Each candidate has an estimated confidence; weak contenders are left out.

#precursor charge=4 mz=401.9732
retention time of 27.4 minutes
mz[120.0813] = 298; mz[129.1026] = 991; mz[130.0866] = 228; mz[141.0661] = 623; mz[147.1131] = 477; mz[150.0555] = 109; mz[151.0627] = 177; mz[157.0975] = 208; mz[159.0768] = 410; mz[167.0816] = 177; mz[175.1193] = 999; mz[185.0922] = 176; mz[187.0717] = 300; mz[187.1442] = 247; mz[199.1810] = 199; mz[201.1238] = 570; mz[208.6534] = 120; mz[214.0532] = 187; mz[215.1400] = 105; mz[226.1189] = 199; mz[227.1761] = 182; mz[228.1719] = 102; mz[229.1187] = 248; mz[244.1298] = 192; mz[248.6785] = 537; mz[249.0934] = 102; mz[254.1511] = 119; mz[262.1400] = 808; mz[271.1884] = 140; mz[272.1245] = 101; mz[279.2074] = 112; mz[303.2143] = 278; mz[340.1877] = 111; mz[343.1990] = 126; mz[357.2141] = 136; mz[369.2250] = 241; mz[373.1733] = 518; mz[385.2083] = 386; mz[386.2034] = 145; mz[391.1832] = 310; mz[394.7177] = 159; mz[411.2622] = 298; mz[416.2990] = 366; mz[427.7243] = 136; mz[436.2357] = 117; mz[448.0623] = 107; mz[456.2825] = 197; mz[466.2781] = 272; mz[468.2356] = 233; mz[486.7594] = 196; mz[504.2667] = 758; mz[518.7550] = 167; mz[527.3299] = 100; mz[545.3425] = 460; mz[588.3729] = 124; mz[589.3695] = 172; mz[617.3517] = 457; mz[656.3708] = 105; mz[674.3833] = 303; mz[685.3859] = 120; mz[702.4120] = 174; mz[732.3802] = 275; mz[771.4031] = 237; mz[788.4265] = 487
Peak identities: 175.1193 y1; 303.2143 y2; 416.2990 y3; 208.6534 y3 2+; 545.3425 y4; 674.3833 y5; 788.4265 y6; 394.7177 y6 2+; 468.2356 y7 2+; 518.7550 y8 2+; 228.1719 b2; 343.1990 b3; 456.2825 b4; 527.3299 y4-H2O; 656.3708 y5-H2O; 771.4031 y6-NH3; 386.2034 y6-NH3 2+; 436.2357 y7-CH4SO 2+; 486.7594 y8-CH4SO 2+; 357.2141 int KDL
Peptide call: VKDLLTM[+15.9949]NEELKR - 0.99
Theoretical neutral mass: 1603.8603 Da; Mass error: +2.1 ppm; Explained intensity: 28%; Bonds covered: 11 of 12; Order not shown by the fragments: V1-K2

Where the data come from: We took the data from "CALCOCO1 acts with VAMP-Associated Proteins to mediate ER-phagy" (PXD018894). The sample derives from Homo sapiens. Experimental condition: strain: Flp-In T-REx HEK293; material: cell lysate; genotype: stable expression of EGFP-CALCOCO1; treatment: bait: EGFP-CALCOCO1; extract: GFP immunoprecipitate. Protease: trypsin. Data were collected with HCD fragmentation on Q Exactive.